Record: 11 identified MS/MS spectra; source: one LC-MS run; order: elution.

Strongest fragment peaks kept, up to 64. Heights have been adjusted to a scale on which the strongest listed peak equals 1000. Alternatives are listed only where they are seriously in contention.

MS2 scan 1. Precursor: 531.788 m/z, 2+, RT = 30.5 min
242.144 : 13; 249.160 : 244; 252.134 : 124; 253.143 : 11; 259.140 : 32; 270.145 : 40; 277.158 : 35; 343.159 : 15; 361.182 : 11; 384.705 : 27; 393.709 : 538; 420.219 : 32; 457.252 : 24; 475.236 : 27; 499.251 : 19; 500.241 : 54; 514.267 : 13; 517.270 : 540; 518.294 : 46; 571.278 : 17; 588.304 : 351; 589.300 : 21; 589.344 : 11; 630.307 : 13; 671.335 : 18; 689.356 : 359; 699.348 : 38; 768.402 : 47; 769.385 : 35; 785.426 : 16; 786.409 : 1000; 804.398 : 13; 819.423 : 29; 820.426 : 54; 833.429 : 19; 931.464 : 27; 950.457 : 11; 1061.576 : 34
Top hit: LYPTAPGTSR, 90%
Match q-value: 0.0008
Fragment assignments: 786.409 is y8, 517.270 is y5, 393.709 is y8++, 689.356 is y7, 588.304 is y6, 249.160 is a2, 252.134 is internal PTA-H2O, 500.241 is y5-NH3, 768.402 is y8-H2O, 270.145 is internal PTA, 769.385 is y8-NH3, 277.158 is b2, 259.140 is y5++, 420.219 is y4, 475.236 is y9++, 384.705 is y8-H2O++, 931.464 is y9-H2O, 457.252 is b4-H2O, 671.335 is y7-H2O, 571.278 is y6-NH3, 343.159 is internal PGTS

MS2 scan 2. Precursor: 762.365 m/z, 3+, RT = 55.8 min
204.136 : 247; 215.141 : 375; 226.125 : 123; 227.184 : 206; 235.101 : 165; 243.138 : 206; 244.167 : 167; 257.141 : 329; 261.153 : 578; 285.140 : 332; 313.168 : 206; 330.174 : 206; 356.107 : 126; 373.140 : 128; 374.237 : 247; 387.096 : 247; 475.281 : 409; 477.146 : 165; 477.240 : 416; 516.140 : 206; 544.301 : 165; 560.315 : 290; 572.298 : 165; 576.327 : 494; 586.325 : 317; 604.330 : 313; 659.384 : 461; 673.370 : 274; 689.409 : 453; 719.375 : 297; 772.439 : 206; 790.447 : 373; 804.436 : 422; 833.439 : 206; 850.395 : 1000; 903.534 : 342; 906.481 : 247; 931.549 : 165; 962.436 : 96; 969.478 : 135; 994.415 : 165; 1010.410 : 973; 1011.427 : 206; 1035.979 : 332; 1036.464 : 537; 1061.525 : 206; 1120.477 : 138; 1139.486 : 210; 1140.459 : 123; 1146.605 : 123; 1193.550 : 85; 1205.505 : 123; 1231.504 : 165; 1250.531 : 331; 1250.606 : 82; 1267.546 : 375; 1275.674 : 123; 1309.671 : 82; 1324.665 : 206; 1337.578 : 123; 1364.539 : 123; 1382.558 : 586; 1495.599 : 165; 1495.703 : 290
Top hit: TISNKFVIDQEC[Carbamidomethyl]DMETIGGK, 99%
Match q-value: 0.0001
Fragment assignments: 850.395 is y8, 1010.410 is y9, 1382.558 is y12, 261.153 is y3, 475.281 is y5, 215.141 is b2, 1267.546 is y11, 790.447 is b7, 903.534 is b8, 1035.979 is y18++, 586.325 is y6-H2O, 604.330 is y6, 673.370 is b6-H2O, 204.136 is y2, 374.237 is y4, 1139.486 is y10, 772.439 is b7-H2O, 544.301 is b5, 1146.605 is b10, 1275.674 is b11, 1364.539 is y12-H2O

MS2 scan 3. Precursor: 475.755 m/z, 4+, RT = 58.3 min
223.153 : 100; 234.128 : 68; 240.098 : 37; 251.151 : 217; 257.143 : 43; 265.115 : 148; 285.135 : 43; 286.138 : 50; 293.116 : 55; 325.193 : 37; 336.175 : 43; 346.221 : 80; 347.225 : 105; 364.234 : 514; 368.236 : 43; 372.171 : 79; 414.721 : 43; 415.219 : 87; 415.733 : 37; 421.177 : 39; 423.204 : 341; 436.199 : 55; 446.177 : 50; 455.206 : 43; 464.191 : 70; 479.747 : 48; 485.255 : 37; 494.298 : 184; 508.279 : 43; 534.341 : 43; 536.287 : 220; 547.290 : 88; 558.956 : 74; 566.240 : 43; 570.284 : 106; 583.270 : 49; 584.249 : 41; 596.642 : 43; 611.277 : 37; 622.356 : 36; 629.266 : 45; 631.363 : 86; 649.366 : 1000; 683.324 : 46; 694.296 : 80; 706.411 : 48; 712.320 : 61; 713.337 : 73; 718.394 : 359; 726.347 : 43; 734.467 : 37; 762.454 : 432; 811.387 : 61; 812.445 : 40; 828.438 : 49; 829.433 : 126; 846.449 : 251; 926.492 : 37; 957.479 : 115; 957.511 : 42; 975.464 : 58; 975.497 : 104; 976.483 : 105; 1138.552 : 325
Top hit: LLHIGDIYEQSHFTVK, 98%
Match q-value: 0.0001
Taxon: Oncorhynchus mykiss
Fragment assignments: 649.366 is b6, 364.234 is b3, 762.454 is b7, 718.394 is y6, 1138.552 is y9, 846.449 is y7, 251.151 is internal LH, 494.298 is y4, 829.433 is y7-NH3, 957.479 is y8-H2O, 347.225 is y3, 975.497 is y8, 415.219 is y7-NH3++, 631.363 is y5, 346.221 is b3-H2O, 293.116 is internal YE, 286.138 is internal IGD, 828.438 is y7-H2O, 285.135 is internal HF, 414.721 is y7-H2O++, 534.341 is b5, 325.193 is b6++, 485.255 is internal HFTV

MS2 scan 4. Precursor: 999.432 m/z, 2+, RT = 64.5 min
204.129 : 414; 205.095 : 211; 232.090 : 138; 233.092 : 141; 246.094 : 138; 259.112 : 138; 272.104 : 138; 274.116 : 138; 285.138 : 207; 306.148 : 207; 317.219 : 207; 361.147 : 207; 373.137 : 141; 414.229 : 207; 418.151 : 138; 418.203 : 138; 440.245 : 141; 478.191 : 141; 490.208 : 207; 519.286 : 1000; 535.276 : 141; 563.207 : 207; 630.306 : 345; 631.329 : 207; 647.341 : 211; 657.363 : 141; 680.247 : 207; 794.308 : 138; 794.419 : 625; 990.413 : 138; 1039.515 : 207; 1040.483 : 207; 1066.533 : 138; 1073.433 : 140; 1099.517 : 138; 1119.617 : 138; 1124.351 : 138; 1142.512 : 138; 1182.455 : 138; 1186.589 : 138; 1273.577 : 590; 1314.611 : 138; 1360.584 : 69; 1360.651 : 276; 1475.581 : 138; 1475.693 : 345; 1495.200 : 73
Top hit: FGSSGSDSSFNMFQSDLGK, 90%
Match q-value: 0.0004
Fragment assignments: 519.286 is y5, 794.419 is y7, 1273.577 is y11, 630.306 is y6-NH3, 1360.651 is y12, 205.095 is b2, 647.341 is y6, 317.219 is y3, 361.147 is b4-H2O, 414.229 is y4-H2O, 1039.515 is y9, 1073.433 is b11, 246.094 is internal NM, 274.116 is b3-H2O, 794.308 is b9-H2O, 990.413 is p-H2O++

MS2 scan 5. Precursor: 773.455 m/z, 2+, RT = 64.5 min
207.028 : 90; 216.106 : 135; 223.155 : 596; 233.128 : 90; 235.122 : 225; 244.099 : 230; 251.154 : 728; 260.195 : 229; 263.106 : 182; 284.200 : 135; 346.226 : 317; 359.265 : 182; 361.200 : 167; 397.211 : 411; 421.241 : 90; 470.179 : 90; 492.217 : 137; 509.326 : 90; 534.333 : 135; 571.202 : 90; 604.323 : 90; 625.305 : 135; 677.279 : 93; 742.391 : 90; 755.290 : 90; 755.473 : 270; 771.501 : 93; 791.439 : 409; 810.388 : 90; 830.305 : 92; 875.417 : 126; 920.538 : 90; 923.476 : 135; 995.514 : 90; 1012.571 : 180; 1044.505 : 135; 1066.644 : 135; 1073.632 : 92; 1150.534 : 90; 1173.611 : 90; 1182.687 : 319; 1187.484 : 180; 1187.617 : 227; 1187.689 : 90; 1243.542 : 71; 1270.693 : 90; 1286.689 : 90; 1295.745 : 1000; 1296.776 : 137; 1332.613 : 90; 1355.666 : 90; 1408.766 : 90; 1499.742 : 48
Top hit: HILGLQEPALDVLK, 90%
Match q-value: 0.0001
Fragment assignments: 1295.745 is y12, 251.154 is b2, 223.155 is a2, 791.439 is b7, 1182.687 is y11, 346.226 is b3-H2O, 755.473 is y7, 260.195 is y2, 359.265 is y3, 1012.571 is y9, 534.333 is b5, 1286.689 is b12

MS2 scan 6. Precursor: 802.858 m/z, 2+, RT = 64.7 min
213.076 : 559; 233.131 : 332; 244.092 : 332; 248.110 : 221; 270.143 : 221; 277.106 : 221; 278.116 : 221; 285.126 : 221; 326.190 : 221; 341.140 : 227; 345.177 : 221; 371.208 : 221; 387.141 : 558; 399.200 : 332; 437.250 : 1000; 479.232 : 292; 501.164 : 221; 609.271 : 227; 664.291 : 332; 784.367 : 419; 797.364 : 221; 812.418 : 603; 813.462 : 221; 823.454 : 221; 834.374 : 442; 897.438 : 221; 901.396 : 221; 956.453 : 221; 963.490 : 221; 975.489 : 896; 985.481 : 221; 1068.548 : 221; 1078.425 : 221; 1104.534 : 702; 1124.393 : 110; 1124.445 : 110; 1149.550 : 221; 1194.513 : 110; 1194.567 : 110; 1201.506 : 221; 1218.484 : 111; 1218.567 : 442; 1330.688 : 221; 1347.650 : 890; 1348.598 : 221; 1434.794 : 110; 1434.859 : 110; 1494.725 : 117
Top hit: C[Carbamidomethyl]PENEYFLDYVR, 90%
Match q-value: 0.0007
Fragment assignments: 437.250 is y3, 975.489 is y7, 1104.534 is y8, 812.418 is y6, 387.141 is b3, 1218.567 is y9

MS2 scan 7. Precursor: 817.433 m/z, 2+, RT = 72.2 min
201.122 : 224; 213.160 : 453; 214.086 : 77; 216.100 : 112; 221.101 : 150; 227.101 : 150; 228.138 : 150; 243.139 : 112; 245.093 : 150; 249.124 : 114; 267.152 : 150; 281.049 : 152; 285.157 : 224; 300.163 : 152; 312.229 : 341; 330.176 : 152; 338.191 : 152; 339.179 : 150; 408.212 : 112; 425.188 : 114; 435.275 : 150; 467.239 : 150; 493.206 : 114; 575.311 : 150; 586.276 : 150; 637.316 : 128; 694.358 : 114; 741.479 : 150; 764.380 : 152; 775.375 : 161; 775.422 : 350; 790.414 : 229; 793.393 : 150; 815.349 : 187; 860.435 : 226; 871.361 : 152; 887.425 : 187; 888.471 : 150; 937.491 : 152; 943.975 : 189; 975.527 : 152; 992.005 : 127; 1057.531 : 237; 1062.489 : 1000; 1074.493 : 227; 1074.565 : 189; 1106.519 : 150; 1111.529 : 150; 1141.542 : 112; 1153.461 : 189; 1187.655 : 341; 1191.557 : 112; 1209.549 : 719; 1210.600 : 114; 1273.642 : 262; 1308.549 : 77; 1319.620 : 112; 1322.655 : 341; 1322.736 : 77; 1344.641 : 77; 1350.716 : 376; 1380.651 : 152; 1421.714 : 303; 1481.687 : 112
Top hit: VLVIFSDGLDDDVVK, 90%
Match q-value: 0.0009
Fragment assignments: 1062.489 is y10, 1209.549 is y11, 213.160 is b2, 1322.655 is y12, 312.229 is b3, 1421.714 is y13, 860.435 is y8, 575.311 is y5, 1191.557 is y11-H2O

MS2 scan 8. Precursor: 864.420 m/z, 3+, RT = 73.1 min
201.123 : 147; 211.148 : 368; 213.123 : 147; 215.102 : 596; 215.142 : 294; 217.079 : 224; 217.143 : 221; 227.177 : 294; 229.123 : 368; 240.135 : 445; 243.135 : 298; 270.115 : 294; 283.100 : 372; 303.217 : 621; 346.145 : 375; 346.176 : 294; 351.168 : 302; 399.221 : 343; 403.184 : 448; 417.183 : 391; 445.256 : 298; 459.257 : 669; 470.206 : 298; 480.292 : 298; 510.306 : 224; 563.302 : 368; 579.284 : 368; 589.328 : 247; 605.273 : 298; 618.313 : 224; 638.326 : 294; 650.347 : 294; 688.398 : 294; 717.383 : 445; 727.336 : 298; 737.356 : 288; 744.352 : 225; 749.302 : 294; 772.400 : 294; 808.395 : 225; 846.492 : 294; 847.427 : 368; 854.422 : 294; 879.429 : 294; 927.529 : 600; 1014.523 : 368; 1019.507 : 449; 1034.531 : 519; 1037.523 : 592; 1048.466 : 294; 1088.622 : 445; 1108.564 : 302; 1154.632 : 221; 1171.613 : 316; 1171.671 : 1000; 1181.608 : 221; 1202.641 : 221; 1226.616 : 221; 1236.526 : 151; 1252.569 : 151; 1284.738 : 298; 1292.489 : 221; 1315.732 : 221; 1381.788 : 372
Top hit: DVMAFNSDGADSPLPFPIIADDKR, 90%
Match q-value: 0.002
Fragment assignments: 303.217 is y2, 927.529 is y8, 215.102 is b2, 717.383 is y6, 417.183 is b4, 346.145 is b3, 1381.788 is y12, 1014.523 is y19++, 1284.738 is y11, 1154.632 is y10-NH3

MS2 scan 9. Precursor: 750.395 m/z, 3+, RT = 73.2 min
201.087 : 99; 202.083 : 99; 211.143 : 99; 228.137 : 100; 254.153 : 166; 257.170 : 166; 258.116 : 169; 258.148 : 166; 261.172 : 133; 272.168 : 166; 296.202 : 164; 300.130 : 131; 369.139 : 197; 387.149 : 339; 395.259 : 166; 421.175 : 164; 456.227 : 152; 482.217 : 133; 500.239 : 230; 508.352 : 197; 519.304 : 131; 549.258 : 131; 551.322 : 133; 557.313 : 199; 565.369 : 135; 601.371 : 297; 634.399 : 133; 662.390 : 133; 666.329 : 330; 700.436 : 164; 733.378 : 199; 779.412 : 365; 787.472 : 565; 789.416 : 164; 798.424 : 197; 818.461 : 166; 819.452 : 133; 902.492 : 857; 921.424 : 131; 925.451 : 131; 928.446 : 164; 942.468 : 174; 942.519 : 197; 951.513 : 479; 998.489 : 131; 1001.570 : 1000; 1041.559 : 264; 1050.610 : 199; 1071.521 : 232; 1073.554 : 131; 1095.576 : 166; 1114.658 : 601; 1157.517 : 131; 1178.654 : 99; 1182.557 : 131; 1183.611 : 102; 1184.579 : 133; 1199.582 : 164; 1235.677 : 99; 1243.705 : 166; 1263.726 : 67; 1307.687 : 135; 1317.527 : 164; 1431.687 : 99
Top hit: VPVVLGSPSDVQEYLDIYQK, 90%
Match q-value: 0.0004
Taxon: Oncorhynchus mykiss
Fragment assignments: 951.513 is b10, 1071.521 is y8, 508.352 is b5, 258.148 is y2-NH3, 395.259 is b4, 818.461 is b9-H2O, 296.202 is b3, 1199.582 is y9, 565.369 is b6, 1307.687 is b13, 551.322 is y4, 634.399 is b7-H2O, 1182.557 is y9-NH3, 925.451 is y7-NH3, 1178.654 is b12

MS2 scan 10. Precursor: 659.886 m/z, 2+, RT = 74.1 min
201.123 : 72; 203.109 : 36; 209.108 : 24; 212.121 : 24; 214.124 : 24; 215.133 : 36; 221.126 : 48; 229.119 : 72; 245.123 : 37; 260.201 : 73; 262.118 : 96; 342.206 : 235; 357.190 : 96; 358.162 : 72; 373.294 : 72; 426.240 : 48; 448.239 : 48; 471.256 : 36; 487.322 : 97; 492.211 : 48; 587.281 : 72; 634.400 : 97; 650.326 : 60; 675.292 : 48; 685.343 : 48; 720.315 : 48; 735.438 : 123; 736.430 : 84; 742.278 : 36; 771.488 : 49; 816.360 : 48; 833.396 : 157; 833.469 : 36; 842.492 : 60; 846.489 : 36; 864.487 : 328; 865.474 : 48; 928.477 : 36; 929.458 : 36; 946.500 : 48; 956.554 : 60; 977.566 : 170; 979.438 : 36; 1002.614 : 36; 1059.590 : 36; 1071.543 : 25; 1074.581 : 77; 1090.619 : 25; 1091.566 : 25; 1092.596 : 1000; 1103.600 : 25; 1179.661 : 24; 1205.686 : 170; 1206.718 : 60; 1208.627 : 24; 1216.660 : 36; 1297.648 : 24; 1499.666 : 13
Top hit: IIDLETFNLLK, 99%
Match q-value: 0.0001
Fragment assignments: 1092.596 is y9, 864.487 is y7, 342.206 is b3, 977.566 is y8, 1205.686 is y10, 735.438 is y6, 487.322 is y4, 634.400 is y5, 1074.581 is y9-H2O, 260.201 is y2, 201.123 is internal ID-CO, 229.119 is internal ID, 358.162 is internal DLE, 492.211 is internal ETFN, 946.500 is b8, 846.489 is y7-H2O, 928.477 is b8-H2O, 929.458 is b8-NH3, 1059.590 is b9

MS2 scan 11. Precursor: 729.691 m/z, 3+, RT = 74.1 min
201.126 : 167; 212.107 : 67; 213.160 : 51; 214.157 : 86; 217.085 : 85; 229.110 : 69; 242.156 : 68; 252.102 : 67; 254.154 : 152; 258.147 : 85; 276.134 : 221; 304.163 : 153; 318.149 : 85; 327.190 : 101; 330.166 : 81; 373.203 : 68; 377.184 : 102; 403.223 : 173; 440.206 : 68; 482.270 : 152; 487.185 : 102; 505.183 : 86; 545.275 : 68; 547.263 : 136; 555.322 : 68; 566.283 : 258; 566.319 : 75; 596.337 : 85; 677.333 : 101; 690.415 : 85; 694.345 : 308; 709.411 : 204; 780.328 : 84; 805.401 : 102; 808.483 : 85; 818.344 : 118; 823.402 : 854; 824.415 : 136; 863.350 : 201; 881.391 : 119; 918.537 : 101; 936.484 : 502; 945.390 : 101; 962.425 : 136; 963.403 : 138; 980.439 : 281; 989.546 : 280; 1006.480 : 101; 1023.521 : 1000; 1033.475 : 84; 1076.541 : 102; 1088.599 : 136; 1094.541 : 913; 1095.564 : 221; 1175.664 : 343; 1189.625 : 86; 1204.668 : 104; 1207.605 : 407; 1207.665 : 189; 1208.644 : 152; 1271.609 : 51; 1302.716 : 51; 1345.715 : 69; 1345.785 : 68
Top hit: FQTSNSDTVLASLEQYVER, 99%
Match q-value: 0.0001
Fragment assignments: 1023.521 is y8, 1094.541 is y9, 823.402 is y6, 936.484 is y7, 694.345 is y5, 980.439 is b9, 566.283 is y4, 276.134 is b2, 863.350 is b8-H2O, 403.223 is y3, 201.126 is internal TV, 304.163 is y2, 963.403 is b9-NH3, 962.425 is b9-H2O, 377.184 is b3, 805.401 is y14++, 1076.541 is y9-H2O, 677.333 is y5-NH3, 1006.480 is y8-NH3, 1189.625 is y10-H2O, 217.085 is internal DT, 780.328 is b7, 330.166 is internal SLE, 213.160 is internal VL

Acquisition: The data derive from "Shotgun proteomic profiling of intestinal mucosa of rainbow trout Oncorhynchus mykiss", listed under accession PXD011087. Organism(s): Oncorhynchus mykiss. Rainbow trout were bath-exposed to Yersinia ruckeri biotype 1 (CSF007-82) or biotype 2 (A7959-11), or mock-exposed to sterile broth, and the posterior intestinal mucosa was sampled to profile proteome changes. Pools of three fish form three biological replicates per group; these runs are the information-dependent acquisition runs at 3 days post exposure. Proteins were subjected to digestion with trypsin. Source instrument: TripleTOF 5600.